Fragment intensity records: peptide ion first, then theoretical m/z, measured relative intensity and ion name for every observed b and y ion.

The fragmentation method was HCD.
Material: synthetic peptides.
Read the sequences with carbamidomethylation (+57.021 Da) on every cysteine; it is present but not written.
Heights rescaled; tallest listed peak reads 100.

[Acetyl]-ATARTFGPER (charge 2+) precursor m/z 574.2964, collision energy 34
175.119 100 y1
215.103 18 b2
286.140 8 b3
401.214 8 y3
442.241 17 b4
458.236 25 y4
467.249 10 y8^2+
517.773 5 y9^2+
543.289 16 b5
605.304 19 y5
690.357 18 b6
706.352 46 y6
747.378 38 b7
973.474 42 b9

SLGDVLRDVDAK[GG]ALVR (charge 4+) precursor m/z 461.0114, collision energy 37
175.119 22 y1
201.123 16 b2
274.187 14 y2
350.727 3 y5^2+
386.245 2 y6^2+
387.271 33 y3
458.309 100 y4
628.857 6 y10^2+
685.399 16 y11^2+
700.446 9 y5
734.933 10 y12^2+
771.484 8 y6
792.447 5 y13^2+
820.958 7 y14^2+
886.510 4 y7
1070.548 1 b10
1100.606 1 y9

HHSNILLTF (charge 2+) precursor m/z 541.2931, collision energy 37
166.086 75 y1
238.604 4 b4^2+
267.134 55 y2
275.125 48 b2
295.146 11 b5^2+
351.688 5 b6^2+
362.157 4 b3
380.218 2 y3
476.200 30 b4
589.284 100 b5
606.386 2 y5
702.368 60 b6
815.452 12 b7

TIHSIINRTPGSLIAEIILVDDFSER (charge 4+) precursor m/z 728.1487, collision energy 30
175.119 6 y1
215.139 2 b2
304.162 2 y2
352.198 6 b3
391.194 4 y3
439.230 2 b4
501.960 2 b14^3+
525.639 4 b15^3+
538.262 12 y4
552.314 3 b5
568.653 4 b16^3+
639.352 8 b12^2+
653.289 18 y5
665.398 2 b6
695.894 25 b13^2+
752.436 26 b14^2+
768.316 50 y6
779.441 3 b7
787.954 30 b15^2+
852.476 100 b16^2+
853.466 46 y23^3+
867.384 55 y7
909.018 33 b17^2+
935.542 3 b8
965.560 7 b18^2+
980.468 37 y8
1036.590 8 b9
1093.552 11 y9

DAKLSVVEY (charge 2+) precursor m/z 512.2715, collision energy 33
182.081 100 y1
187.071 3 b2
258.145 1 b5^2+
311.124 7 y2
315.166 7 b3
428.250 8 b4
515.282 9 b5
614.351 36 b6
713.419 17 b7
837.472 2 y7
842.462 7 b8

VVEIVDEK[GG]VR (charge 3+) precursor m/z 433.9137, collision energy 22
175.119 20 y1
199.144 71 b2
258.666 5 y3^2+
274.187 29 y2
323.188 7 y4^2+
328.187 19 b3
380.701 16 y5^2+
430.235 38 y6^2+
441.271 16 b4
486.777 23 y7^2+
516.325 27 y3
551.299 100 y8^2+
600.833 43 y9^2+
645.368 29 y4
655.366 6 b6
760.395 79 y5
859.463 66 y6
972.547 10 y7

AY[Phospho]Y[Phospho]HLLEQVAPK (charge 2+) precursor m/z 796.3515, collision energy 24
147.113 9 y1
244.166 100 y2
315.203 31 y3
542.330 6 y5
558.104 5 b3
589.720 5 b8^2+
671.372 22 y6
695.163 8 b4
784.456 22 y7
808.247 27 b5
897.540 23 y8
921.331 18 b6
1034.599 8 y9
1050.373 22 b7
1178.432 8 b8
1277.500 36 b9
1348.537 90 b10

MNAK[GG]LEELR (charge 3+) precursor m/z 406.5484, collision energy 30
175.119 41 y1
246.091 23 b2
280.136 3 b4^2+
288.203 58 y2
317.128 13 b3
330.190 3 y5^2+
417.246 60 y3
451.259 8 y6^2+
486.777 12 y7^2+
543.799 2 y8^2+
546.288 90 y4
559.266 5 b4
659.372 100 y5
901.510 11 y6
972.547 3 y7

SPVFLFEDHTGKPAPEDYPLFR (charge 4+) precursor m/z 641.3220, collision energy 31
175.119 26 y1
185.092 87 b2
266.666 22 y4^2+
284.160 43 b3
322.187 9 y2
431.229 22 b4
435.271 9 y3
518.759 100 y8^2+
532.324 91 y4
543.279 4 y14^3+
544.313 9 b5
581.621 9 y15^3+
602.803 13 y10^2+
623.300 9 b17^3+
624.636 9 y16^3+
673.658 48 y17^3+
695.388 61 y5
711.353 43 y18^3+
745.886 17 y13^2+
760.376 87 y19^3+
793.399 30 y20^3+
810.414 35 y6
814.415 26 y14^2+
820.424 13 b7
871.928 17 y15^2+
936.450 22 y16^2+
939.457 22 y7
1009.984 35 y17^2+
1036.510 52 y8
1066.526 17 y18^2+
1107.547 9 y9
1204.600 30 y10

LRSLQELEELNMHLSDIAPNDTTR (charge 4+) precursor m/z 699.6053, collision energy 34
175.119 26 y1
276.167 4 y2
352.172 59 y6^2+
377.214 18 y3
420.751 3 b7^2+
470.309 7 b4
485.272 3 b8^2+
492.241 13 y4
549.793 5 b9^2+
598.367 12 b5
606.284 30 y5
663.357 4 b11^2+
703.337 100 y6
727.410 31 b6
774.374 13 y7
797.406 11 b13^2+
849.417 7 y15^2+
853.948 11 b14^2+
887.458 9 y8
897.464 8 b15^2+
913.939 6 y16^2+
954.978 65 b16^2+
969.536 8 b8
1011.520 10 b17^2+
1089.517 9 y10
1098.579 10 b9
1202.601 4 y11
1211.663 4 b10
1325.706 5 b11
1456.746 9 b12

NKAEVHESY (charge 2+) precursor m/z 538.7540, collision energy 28
182.081 54 y1
243.145 29 b2
269.113 31 y2
314.182 19 b3
340.180 15 b6^2+
404.701 60 b7^2+
443.225 16 b4
448.217 71 b8^2+
481.733 29 y8^2+
535.215 41 y4
679.352 30 b6
763.326 18 y6
808.395 24 b7
834.363 100 y7

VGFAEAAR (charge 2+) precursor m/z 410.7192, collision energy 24
157.097 28 b2
175.119 5 y1
246.156 4 y2
259.140 6 y5^2+
304.166 16 b3
317.193 22 y3
332.674 38 y6^2+
361.185 2 y7^2+
375.203 4 b4
446.236 59 y4
517.273 90 y5
664.341 44 y6
721.363 100 y7

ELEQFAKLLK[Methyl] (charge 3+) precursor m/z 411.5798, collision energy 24
161.128 9 y1
243.134 2 b2
258.199 6 y4^2+
274.213 10 y2
293.718 18 y5^2+
367.252 61 y6^2+
387.297 17 y3
431.281 44 y7^2+
495.803 100 y8^2+
515.392 11 y4
552.345 10 y9^2+
586.429 13 y5
733.497 17 y6